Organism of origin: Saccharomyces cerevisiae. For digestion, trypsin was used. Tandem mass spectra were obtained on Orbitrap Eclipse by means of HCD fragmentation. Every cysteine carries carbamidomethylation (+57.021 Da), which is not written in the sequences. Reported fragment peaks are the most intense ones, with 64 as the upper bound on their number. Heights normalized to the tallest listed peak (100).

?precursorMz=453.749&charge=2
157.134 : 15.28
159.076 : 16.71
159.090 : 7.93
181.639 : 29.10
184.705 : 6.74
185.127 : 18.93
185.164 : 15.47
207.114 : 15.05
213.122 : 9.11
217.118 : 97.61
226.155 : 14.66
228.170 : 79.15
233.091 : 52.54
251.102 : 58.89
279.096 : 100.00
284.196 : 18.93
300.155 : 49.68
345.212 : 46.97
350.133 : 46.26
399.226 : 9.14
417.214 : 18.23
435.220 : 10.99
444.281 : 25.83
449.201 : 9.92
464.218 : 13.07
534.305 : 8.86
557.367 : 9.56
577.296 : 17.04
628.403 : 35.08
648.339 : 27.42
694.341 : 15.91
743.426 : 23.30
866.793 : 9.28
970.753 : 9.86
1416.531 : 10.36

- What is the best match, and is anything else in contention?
  YDAIVKPT
Chance of being right: 99%

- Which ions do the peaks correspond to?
  * 217.118 = y2
* 345.212 = y3
* 444.281 = y4
* 557.367 = y5
* 628.403 = y6
* 743.426 = y7
* 279.096 = b2
* 350.133 = b3
* 251.102 = a2
* 157.134 = internal-AI-28
* 185.127 = internal-AI
* 226.155 = internal-KP
* 228.170 = internal-VK
* 284.196 = internal-AIV
* 300.155 = internal-DAI
* 399.226 = internal-DAIV

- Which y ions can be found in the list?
  y2, y3, y4, y5, y6 and y7.

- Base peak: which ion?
  The m/z 279.096 peak is b2, meaning the first 2 residues (YD), charge 1+.